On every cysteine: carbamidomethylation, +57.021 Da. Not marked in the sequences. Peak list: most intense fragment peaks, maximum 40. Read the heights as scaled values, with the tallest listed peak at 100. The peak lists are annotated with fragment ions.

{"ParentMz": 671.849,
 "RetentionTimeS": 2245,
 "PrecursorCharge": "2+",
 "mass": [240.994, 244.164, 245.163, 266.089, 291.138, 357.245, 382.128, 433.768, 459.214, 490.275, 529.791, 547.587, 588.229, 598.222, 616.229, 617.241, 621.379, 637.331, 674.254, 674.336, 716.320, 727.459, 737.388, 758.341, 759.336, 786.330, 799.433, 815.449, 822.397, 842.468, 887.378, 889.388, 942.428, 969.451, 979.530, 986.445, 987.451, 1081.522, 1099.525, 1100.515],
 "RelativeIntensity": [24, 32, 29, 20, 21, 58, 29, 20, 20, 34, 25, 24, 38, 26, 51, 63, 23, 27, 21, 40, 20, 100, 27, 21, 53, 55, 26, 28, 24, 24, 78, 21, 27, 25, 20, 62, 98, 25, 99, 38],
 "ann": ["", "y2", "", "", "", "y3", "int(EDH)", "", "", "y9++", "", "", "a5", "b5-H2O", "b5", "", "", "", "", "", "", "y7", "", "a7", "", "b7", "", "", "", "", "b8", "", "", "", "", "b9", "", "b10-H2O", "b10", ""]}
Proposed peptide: AYEDHGITVLPK
Certainty: firm, 99%
PTMs: none; Formula: C61H95N15O19; Monoisotopic mass: 1341.6929 Da; Backbone bonds with an ion: 6 of 11; Precursor neutral mass: 1341.683 Da; Specificity: one end was not made by the enzyme; Order not fixed by the main ion series: A1-E3, D4-H5, G6-I7, P11-K12

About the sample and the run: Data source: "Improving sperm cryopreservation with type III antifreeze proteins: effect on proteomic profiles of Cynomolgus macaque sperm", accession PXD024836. Sample details: organism: Macaca fascicularis; material: sperm. The protease used was trypsin. Mass spectrometer: timsTOF Pro.